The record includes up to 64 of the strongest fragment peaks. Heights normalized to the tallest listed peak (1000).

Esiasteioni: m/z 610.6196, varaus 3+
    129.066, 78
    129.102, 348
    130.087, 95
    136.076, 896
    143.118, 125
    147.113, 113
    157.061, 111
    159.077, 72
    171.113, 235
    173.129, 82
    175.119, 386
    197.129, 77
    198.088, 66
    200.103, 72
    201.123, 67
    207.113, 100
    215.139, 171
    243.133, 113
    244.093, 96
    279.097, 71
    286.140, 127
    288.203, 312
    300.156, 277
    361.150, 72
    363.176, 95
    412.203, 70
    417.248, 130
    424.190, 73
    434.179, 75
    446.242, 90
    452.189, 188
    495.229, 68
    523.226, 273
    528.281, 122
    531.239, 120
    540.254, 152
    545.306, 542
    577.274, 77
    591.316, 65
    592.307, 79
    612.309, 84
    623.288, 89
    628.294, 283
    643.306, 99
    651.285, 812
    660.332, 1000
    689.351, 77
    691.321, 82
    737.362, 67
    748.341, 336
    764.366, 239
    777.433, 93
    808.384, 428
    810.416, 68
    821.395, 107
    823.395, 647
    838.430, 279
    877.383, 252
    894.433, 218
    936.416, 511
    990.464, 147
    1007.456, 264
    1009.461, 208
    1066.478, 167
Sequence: [+27.9949]-QASHAQLGDAYDQEIR
Confidence: leaning
Other possibilities: QAS[+27.9949]HAQLGDAYDQEIR, doubtful
These differ only in where the modification sits.
Identified fragments for the first candidate: 660.332 is y5, 136.076 is imm. Y, 651.285 is b6, 823.395 is y6, 545.306 is y4, 936.416 is b9, 175.119 is y1, 288.203 is y2, 523.226 is b5, 1007.456 is b10, 764.366 is b7, 171.113 is int. LG, 894.433 is y7, 1009.461 is y8, 452.189 is b4, 215.139 is int. EI-CO, 1066.478 is y9, 417.248 is y3, 286.140 is int. LGD, 143.118 is int. LG-CO, 528.281 is y4-NH3, 243.133 is int. EI, 157.061 is b1, 821.395 is b8, 643.306 is y5-NH3, 244.093 is int. DQ, 623.288 is a6, 129.066 is a1, 434.179 is b4-H2O, 200.103 is a2, 159.077 is int. AS, 279.097 is int. YD, 412.203 is y6²⁺, 495.229 is b10-H2O²⁺

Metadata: Organisms in this study: Homo sapiens and Mus musculus. The study maps the composition of the excitatory synapse by proteomics of postsynaptic density (PSD) preparations from human iPSC-derived induced neurons and third-trimester fetal human cortex. It also maps the interactors of the neurodevelopmental disorder proteins CUL3 and DDX3X by immunoprecipitation from adult mouse cortex, with IgG as control. The sample: strain: hiPSC-derived induced neurons; material: induced neurons; time: 3 weeks; extract: postsynaptic density fraction. Digest: trypsin. Fragmentation was carried out by HCD, with Q Exactive as the instrument.